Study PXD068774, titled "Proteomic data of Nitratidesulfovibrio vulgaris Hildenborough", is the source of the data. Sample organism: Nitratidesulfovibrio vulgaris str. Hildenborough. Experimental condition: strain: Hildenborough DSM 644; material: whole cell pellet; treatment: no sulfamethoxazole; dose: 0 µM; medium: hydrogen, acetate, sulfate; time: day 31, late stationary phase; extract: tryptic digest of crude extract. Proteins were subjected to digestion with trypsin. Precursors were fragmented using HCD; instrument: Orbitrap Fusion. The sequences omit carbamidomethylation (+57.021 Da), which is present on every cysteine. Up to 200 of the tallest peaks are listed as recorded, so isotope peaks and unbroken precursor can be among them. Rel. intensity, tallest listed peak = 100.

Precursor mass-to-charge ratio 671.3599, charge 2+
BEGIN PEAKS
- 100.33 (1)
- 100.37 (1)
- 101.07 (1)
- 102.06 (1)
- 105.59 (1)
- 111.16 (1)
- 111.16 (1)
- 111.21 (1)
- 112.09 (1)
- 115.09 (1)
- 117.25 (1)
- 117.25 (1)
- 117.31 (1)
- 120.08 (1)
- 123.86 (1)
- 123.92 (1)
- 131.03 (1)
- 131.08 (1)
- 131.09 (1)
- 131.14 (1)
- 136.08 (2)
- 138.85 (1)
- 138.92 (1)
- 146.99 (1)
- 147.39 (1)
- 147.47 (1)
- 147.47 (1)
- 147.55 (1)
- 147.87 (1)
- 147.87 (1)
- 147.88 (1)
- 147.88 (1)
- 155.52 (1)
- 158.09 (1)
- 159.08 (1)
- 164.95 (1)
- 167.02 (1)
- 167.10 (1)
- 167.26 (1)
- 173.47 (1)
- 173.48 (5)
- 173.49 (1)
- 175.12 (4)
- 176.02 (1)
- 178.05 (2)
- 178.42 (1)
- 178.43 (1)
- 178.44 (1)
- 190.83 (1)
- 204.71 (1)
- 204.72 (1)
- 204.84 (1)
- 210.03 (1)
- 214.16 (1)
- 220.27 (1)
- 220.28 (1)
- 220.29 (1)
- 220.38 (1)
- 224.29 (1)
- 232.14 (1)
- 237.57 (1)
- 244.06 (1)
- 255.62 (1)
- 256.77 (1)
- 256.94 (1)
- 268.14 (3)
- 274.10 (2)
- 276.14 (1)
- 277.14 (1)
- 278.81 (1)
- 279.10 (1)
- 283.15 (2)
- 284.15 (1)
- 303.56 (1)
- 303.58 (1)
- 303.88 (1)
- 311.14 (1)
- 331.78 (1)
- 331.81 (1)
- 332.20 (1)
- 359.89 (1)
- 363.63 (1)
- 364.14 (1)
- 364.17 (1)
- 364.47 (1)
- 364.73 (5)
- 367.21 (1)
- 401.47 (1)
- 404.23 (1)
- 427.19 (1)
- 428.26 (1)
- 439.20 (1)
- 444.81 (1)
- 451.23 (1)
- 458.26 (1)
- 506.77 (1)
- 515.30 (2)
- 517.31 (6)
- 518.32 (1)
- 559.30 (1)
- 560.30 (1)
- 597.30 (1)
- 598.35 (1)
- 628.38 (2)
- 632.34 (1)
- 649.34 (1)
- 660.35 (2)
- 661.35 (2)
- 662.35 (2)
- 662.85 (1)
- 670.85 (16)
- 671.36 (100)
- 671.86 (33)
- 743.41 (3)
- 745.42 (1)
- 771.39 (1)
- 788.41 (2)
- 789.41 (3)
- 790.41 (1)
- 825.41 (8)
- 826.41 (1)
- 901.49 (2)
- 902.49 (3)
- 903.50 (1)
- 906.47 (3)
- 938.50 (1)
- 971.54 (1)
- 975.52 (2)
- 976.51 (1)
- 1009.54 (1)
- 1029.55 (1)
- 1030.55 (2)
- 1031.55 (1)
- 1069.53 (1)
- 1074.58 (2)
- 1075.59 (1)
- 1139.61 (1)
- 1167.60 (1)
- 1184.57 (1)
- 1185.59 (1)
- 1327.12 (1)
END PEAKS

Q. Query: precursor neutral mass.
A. The neutral mass is 1340.705 Da, from (m/z − 1.00728) × 2.

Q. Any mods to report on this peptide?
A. Yes. Modification(s): cyclisation to pyroglutamate on the N-terminus.

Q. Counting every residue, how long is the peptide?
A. It contains 12 residues.

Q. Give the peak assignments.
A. 175.12 (y1), 404.23 (y4), 517.31 (y5), 632.34 (y6), 745.42 (y7), 975.52 (y9), 1074.58 (y10), 268.14 (b2), 367.21 (b3), 597.30 (b5), 825.41 (b7), 938.50 (b8), 1009.54 (b9), 1167.60 (b11), 158.09 (y1-NH3), 451.23 (b4-NH3), 1139.61 (a11), 662.35 (precursor-H2O++), 671.36 (precursor++), 101.07 (imm Q), 102.06 (imm E), 112.09 (imm R-NH3), 518.32 (y5 isotope), 662.85 (precursor-H2O++ isotope), 671.86 (precursor++ isotope), 826.41 (b7 isotope), 976.51 (y9 isotope), 1075.59 (y10 isotope)

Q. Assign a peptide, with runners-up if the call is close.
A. (pyro)-QRVTELDIASAR (99%)

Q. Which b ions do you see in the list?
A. b2, b3, b5, b7, b8, b9 and b11.

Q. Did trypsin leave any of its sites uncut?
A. Missed sites: 1, after R2.

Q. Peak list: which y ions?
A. y1, y4, y5, y6, y7, y9 and y10.